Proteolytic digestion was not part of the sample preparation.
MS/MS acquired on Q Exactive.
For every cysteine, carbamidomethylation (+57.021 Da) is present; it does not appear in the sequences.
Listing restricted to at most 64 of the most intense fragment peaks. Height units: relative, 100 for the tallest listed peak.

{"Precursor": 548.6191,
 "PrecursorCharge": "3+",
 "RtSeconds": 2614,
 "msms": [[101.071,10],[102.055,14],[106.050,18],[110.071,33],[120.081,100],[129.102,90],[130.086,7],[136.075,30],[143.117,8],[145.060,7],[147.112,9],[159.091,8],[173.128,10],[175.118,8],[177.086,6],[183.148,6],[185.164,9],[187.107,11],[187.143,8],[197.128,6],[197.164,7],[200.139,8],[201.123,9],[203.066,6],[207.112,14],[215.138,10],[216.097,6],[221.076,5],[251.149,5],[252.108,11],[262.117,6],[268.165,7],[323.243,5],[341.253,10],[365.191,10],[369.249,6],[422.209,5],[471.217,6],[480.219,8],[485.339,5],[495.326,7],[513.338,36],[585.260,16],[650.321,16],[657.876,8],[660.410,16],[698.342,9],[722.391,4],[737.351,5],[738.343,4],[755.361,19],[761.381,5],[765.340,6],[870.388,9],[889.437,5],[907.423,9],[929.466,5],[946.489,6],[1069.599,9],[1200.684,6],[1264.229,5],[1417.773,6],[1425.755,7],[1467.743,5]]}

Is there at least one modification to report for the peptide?
Nope.

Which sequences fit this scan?
KVITAFNDGLNHLDS
Certainty: secure, 99%
Also possible: -

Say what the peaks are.
- y(1), 106.050
- imm(H), 110.071
- imm(F), 120.081
- IT-CO internal, 187.143
- IT-H2O internal, 197.128
- y(2)-H2O, 203.066
- IT internal, 215.138
- y(2), 221.076
- HL internal, 251.149
- NH internal, 252.108
- FN internal, 262.117
- b(3)-H2O, 323.243
- b(3), 341.253
- LNH internal, 365.191
- GLNH internal, 422.209
- y(4), 471.217
- NHLD internal, 480.219
- a(5), 485.339
- b(5)-H2O, 495.326
- b(5), 513.338
- y(5), 585.260
- b(6), 660.410
- y(6), 698.342
- y(7)-H2O, 737.351
- y(7)-NH3, 738.343
- y(7), 755.361
- b(14)-NH3²⁺, 761.381
- y(8), 870.388
- b(9)-NH3, 929.466
- b(9), 946.489

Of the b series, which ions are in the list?
b3, b5, b6 and b9.

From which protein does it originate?
Hemoglobin subunit beta-1 (Hbb-b1, P02088), residues 67 to 81 (shared; other genes: 2).